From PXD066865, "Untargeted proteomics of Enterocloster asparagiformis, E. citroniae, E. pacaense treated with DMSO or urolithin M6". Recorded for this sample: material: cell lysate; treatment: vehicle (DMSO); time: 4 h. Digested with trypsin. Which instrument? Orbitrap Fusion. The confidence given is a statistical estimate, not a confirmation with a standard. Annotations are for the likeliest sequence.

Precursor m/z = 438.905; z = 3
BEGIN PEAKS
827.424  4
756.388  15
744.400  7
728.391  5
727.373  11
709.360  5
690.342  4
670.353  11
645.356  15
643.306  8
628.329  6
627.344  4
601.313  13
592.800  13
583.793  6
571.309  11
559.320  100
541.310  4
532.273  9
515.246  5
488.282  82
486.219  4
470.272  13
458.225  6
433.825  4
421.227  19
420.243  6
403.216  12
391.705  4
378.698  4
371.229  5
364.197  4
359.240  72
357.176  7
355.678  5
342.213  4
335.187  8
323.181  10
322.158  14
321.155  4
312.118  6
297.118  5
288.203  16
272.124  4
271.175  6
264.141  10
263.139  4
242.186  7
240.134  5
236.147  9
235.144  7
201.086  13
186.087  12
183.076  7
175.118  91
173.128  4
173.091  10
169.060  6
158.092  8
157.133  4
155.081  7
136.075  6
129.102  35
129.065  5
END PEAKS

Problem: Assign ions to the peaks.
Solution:
559.320  y5
175.118  y1
488.282  y4
359.240  y3
288.203  y2
756.388  b7
201.086  int. EA
592.800  y11-NH3++
601.313  y11++
470.272  y4-H2O
186.087  int. GQ
727.373  y7-NH3
571.309  b5
670.353  y6-NH3
173.091  int. EA-CO
335.187  y6-H2O++
158.092  y1-NH3
744.400  y7
242.186  b2
183.076  int. EA-H2O
458.225  int. KEAE
271.175  y2-NH3
628.329  b6
728.391  a7
371.229  b3
378.698  b7++
827.424  b8
541.310  y5-H2O
272.124  int. AEA
342.213  y3-NH3

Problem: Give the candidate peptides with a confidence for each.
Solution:
1) IKEAEGQAEAIR (prob. 99%)